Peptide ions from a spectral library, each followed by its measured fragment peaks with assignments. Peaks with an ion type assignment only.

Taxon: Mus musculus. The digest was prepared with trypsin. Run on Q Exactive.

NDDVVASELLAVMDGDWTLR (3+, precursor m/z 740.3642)
159.09 13 immonium W
175.12 44 y1
230.08 15 b2
345.10 52 b3
444.17 20 b4
575.33 55 y4
747.38 100 y6
862.41 74 y7
943.45 24 b9
993.45 69 y8
1092.51 57 y9
1163.56 23 y10
ID confidence: very high